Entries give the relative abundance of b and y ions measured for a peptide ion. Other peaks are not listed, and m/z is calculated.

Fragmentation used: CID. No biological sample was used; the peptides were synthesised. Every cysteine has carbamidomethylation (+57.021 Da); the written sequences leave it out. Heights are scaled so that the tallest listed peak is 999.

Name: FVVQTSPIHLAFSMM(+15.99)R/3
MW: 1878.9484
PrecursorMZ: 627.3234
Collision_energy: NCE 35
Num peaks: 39
175.119 1 y1
227.101 5 y3^2
247.144 135 b2
322.154 8 y2
344.151 14 y5^2
346.213 50 b3
379.670 7 y6^2
436.212 17 y7^2
453.195 27 y3
474.271 56 b4
504.741 38 y8^2
505.277 45 b9^2
540.227 61 y4
561.283 17 y9^2
561.819 69 b10^2
575.319 68 b5
597.338 91 b11^2
653.326 156 y11^2
662.351 27 b6
670.872 31 b12^2
687.295 96 y5
703.850 544 y12^2
714.388 27 b13^2
758.332 100 y6
759.404 232 b7
767.879 395 y13^2
779.908 12 b14^2
817.413 999 y14^2
853.426 23 b15^2
866.947 40 y15^2
871.416 32 y7
872.488 22 b8
1008.475 16 y8
1009.547 20 b9
1122.631 3 b10
1193.668 4 b11
1218.612 5 y10
1305.644 1 y11
1340.736 2 b12

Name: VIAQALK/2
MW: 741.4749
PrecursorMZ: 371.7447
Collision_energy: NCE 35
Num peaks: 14
147.113 17 y1
213.160 313 b2
230.150 1 y4^2
260.197 10 y2
265.668 1 y5^2
284.197 17 b3
322.211 8 y6^2
331.234 9 y3
412.255 4 b4
459.293 28 y4
483.293 9 b5
530.330 999 y5
596.377 21 b6
643.414 63 y6

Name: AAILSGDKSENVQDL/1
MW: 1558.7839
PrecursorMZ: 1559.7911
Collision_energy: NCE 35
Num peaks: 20
456.282 12 b5
513.303 12 b6
588.299 7 y5
628.330 47 b7
717.341 21 y6
756.425 83 b8
804.373 11 y7
843.457 113 b9
932.468 228 y8
972.500 191 b10
1047.495 66 y9
1086.543 197 b11
1104.517 158 y10
1185.611 324 b12
1191.549 208 y11
1304.633 170 y12
1313.670 203 b13
1417.717 122 y13
1428.697 999 b14
1488.754 14 y14

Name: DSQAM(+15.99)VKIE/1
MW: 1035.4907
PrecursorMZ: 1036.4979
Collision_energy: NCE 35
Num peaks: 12
331.125 7 b3
389.239 64 y3
402.162 31 b4
488.308 64 y4
549.197 109 b5
635.343 37 y5
648.266 295 b6
706.380 49 y6
776.361 100 b7
834.439 23 y7
889.445 999 b8
921.471 353 y8

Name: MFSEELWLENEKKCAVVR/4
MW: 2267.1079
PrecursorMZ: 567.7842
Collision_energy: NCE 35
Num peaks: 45
175.119 14 y1
187.132 32 y3^2
222.650 2 y4^2
274.187 19 y2
279.116 709 b2
287.509 21 y7^3
302.665 75 y5^2
330.524 5 y8^3
366.148 117 b3
366.713 117 y6^2
368.538 89 y9^3
373.256 62 y3
411.552 83 y10^3
430.760 193 y7^2
444.293 47 y4
449.247 318 y11^3
495.191 75 b4
495.282 75 y8^2
511.273 379 y12^3
552.303 499 y9^2
604.324 95 y5
616.824 707 y10^2
624.233 60 b5
632.627 16 b15^3
634.996 353 y15^3
664.007 158 y16^3
673.366 999 y11^2
698.673 8 b17^3
713.030 85 y17^3
732.419 27 y6
737.317 184 b6
766.406 837 y12^2
822.948 280 y13^2
832.903 15 b13^2
860.513 13 y7
887.469 361 y14^2
923.397 90 b7
951.991 105 y15^2
989.556 15 y8
1036.481 16 b8
1047.505 1 b17^2
1165.523 6 b9
1279.566 1 b10
1408.609 4 b11
1536.704 4 b12

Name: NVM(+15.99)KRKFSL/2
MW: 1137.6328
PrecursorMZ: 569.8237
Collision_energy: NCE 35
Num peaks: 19
214.119 52 b2
219.134 15 y2
245.128 3 b4^2
323.179 23 b5^2
325.703 4 y5^2
361.154 29 b3
366.202 20 y3
387.226 83 b6^2
460.760 230 b7^2
463.268 250 y7^2
489.249 18 b4
494.297 200 y4
504.276 589 b8^2
512.802 999 y8^2
645.350 75 b5
650.398 86 y5
773.445 218 b6
778.493 83 y6
925.529 108 y7

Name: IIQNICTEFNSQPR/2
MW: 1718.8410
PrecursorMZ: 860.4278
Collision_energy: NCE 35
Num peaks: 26
272.172 233 y2
355.234 55 b3
400.230 107 y3
469.277 152 b4
487.262 199 y4
569.751 4 y9^2
582.361 377 b5
601.305 228 y5
626.293 10 y10^2
742.392 98 b6
747.344 420 y12^2
748.374 349 y6
803.886 63 y13^2
843.439 192 b7
877.416 181 y7
972.482 119 b8
978.464 291 y8
1119.550 147 b9
1138.495 999 y9
1233.593 123 b10
1251.579 135 y10
1320.625 102 b11
1365.622 214 y11
1448.684 357 b12
1493.680 21 y12
1545.737 15 b13

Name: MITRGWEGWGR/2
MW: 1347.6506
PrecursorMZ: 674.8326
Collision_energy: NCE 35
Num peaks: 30
232.140 26 y2
245.132 52 b2
280.155 1 b5^2
302.646 9 y5^2
346.180 29 b3
373.194 16 b6^2
395.685 3 y6^2
418.220 39 y3
424.196 5 y7^2
437.716 2 b7^2
466.226 6 b8^2
475.241 999 y4
502.246 219 y8^2
502.281 219 b4
552.770 60 y9^2
559.266 68 b9^2
559.302 68 b5
587.777 60 b10^2
604.284 137 y5
609.312 49 y10^2
745.381 138 b6
790.363 118 y6
847.385 737 y7
874.424 902 b7
931.445 187 b8
1003.486 4 y8
1104.533 10 y9
1117.525 156 b9
1174.546 164 b10
1217.617 1 y10

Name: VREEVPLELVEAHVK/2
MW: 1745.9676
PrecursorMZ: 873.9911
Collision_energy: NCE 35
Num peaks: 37
246.181 6 y2
256.177 9 b2
383.240 70 y3
385.219 24 b3
398.240 8 y7^2
412.237 5 b7^2
454.277 142 y4
476.759 21 b8^2
514.262 163 b4
519.303 13 y9^2
533.301 132 b9^2
583.320 182 y5
613.330 249 b5
617.364 7 y11^2
647.356 162 b11^2
682.388 108 y6
682.875 108 b12^2
710.383 17 b6
746.406 25 y13^2
751.404 999 b13^2
795.472 136 y7
800.938 840 b14^2
823.467 66 b7
824.457 58 y14^2
924.515 46 y8
952.510 211 b8
1037.599 20 y9
1065.594 138 b9
1134.652 258 y10
1164.662 193 b10
1233.720 99 y11
1293.705 394 b11
1362.763 24 y12
1364.742 574 b12
1491.805 44 y13
1501.801 56 b13
1600.869 7 b14

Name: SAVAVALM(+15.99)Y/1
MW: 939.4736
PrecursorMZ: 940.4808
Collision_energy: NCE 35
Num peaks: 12
329.117 118 y2
329.182 118 b4
428.250 50 b5
442.201 123 y3
499.287 218 b6
513.238 373 y4
612.306 594 y5
612.372 594 b7
683.343 168 y6
759.407 999 b8
782.412 67 y7
853.449 2 y8

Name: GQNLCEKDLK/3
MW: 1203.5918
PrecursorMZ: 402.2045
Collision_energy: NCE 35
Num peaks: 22
147.113 13 y1
186.087 104 b2
188.116 1 y3^2
252.163 3 y4^2
260.197 297 y2
300.130 10 b3
316.684 4 y5^2
375.224 16 y3
396.700 210 y6^2
413.214 9 b4
415.695 1 b7^2
453.242 58 y7^2
473.208 279 b8^2
503.319 9 y4
510.263 999 y8^2
529.750 10 b9^2
573.245 2 b5
574.292 1 y9^2
632.361 1 y5
702.288 1 b6
792.392 3 y6
830.383 1 b7

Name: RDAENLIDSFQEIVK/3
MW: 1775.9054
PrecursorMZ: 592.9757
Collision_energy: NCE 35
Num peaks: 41
172.090 1 b3^2
180.136 1 y3^2
246.181 89 y2
272.135 5 b2
293.633 14 b5^2
308.687 5 y5^2
343.172 9 b3
350.175 259 b6^2
359.265 48 y3
382.221 32 y6^2
406.717 562 b7^2
425.737 84 y7^2
472.215 32 b4
483.251 118 y8^2
488.308 146 y4
507.746 129 b9^2
539.793 136 y9^2
581.280 108 b10^2
586.258 239 b5
596.335 1 y10^2
616.366 256 y5
645.310 81 b11^2
653.356 13 y11^2
699.342 999 b6
709.831 169 b12^2
717.877 4 y12^2
753.396 17 y13^2
763.435 164 y6
766.373 379 b13^2
812.426 160 b7
815.907 863 b14^2
850.467 180 y7
927.453 49 b8
965.494 866 y8
1014.485 22 b9
1078.578 70 y9
1161.553 4 b10
1191.662 1 y10
1305.705 1 y11
1418.655 1 b12
1531.739 1 b13